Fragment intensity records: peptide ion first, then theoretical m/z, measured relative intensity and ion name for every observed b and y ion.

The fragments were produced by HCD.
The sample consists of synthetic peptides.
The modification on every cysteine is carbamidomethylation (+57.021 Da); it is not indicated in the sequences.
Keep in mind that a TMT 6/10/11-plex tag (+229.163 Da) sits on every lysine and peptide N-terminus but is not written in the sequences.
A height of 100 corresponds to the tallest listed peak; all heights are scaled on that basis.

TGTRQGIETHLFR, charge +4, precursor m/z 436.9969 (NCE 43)
175.119 91 y1
268.145 2 y6^3
286.669 32 y4^2
322.187 68 y2
323.198 35 b4^2
331.218 11 b1
337.193 4 y5^2
387.227 11 b5^2
388.239 16 b2
415.738 63 b6^2
435.271 100 y3
472.280 19 b7^2
489.287 10 b3
536.801 40 b8^2
572.330 18 y4
587.325 6 b9^2
645.388 3 b4
673.378 7 y5
707.881 1 y12^2
802.421 3 y6
830.468 2 b6
915.505 2 y7
972.526 2 y8

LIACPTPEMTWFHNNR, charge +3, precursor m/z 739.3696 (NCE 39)
175.119 12 y1
270.635 6 y4^2
289.162 5 y2
343.254 42 b1
344.170 2 y5^2
403.205 17 y3
437.209 4 y6^2
456.338 61 b2
487.733 3 y7^2
527.375 100 b3
540.264 28 y4
553.253 1 y8^2
666.301 3 y10^2
784.459 3 b5
873.411 21 y6
885.507 21 b6
974.459 18 y7
982.559 2 b7
1105.500 15 y8
1111.602 5 b8
1234.542 6 y9
1331.595 31 y10

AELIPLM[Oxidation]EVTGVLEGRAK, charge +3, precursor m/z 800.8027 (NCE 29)
301.207 8 b1
330.721 23 y4^2
376.276 8 y1
430.250 23 b2
543.334 31 b3
629.888 15 y10^2
656.418 100 b4
866.555 8 b6
872.995 62 y14^2
902.562 8 y6
929.537 8 y15^2
1058.652 15 y8
1142.633 8 b8
1159.700 15 y9